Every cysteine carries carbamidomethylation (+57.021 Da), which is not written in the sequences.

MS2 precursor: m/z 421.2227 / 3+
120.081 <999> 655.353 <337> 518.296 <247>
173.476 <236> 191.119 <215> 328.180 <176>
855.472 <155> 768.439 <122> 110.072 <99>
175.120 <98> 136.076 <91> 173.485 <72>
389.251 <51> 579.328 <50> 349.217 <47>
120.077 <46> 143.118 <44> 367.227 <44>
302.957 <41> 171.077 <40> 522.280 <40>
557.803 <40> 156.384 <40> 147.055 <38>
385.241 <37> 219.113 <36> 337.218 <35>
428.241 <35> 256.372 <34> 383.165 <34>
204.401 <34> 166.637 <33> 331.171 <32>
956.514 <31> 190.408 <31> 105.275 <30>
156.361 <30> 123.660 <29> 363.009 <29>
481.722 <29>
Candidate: FASTSLHELTR (confidence 99%)
Mods: none
Chemical formula: C55H88N16O18
Protein match: Iron-sulfur cluster-binding protein (DVU_1782, Q72B56)
Neutral mass: 1260.646 Da
Order taken from the database: L9-T10
Fragment matches:
110.072  imm H
120.081  imm F
175.120  y1
191.119  a2
219.113  b2
328.180  y5++
389.251  y3
428.241  y7++
518.296  y4
522.280  y9++
557.803  y10++
655.353  y5
768.439  y6
855.472  y7
956.514  y8

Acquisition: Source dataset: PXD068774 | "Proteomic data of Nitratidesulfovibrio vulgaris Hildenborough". Species of origin: Nitratidesulfovibrio vulgaris str. Hildenborough. Sample conditions: strain: Hildenborough DSM 644; material: whole cell pellet; treatment: no sulfamethoxazole; dose: 0 µM; medium: hydrogen, acetate, sulfate; time: day 31, late stationary phase; extract: tryptic digest of crude extract. Proteins were proteolysed with trypsin. Recorded with HCD fragmentation (instrument: Orbitrap Fusion).